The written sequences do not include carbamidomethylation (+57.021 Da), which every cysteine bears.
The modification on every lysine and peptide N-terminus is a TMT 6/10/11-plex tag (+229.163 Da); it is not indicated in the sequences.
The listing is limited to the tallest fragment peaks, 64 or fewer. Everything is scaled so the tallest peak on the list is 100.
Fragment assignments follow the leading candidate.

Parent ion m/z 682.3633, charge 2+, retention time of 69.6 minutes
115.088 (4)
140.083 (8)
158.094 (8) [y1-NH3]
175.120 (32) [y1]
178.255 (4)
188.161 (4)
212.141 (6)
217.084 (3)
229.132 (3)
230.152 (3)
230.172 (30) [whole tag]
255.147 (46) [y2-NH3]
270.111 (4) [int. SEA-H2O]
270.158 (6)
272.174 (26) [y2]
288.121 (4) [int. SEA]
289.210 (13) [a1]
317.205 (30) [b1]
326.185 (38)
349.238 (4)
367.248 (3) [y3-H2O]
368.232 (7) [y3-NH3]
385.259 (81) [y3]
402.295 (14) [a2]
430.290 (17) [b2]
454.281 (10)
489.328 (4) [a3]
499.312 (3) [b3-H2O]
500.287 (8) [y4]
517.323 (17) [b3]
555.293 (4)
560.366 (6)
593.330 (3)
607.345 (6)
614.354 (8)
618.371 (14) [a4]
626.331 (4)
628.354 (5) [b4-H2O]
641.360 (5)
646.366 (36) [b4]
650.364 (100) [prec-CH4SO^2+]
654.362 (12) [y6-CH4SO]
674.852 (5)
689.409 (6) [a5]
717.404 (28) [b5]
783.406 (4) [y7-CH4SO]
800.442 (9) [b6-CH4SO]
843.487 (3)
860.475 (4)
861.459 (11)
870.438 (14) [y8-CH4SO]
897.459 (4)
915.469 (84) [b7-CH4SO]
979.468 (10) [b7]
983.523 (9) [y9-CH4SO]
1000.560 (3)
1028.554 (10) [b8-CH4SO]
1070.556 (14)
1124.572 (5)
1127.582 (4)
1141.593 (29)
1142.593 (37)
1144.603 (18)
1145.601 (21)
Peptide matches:
1. SISEAM[Oxidation]DLPR - very high
Chemical formula: C54[13C]4H99N14[15N]O20S | Mass error: +7.7 ppm | Intensity explained: 71% | Cleavages seen: 9 of 9 | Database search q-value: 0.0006 | Protein match: Chaperone protein HtpG (htpG, B8G1J6) | Observed mass: 1362.712 Da | Peptide ends: one end was not made by the enzyme

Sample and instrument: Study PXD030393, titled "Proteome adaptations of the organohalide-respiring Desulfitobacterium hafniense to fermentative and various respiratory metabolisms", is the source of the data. The analysed material came from Desulfitobacterium hafniense DCB-2. Conditions of this sample: strain: DCB-2; material: cells; extract: OFF-Gel peptide fraction; fraction: 01. The protein sample was treated with trypsin for digestion. Spectra from Orbitrap Fusion Lumos, fragmentation method HCD.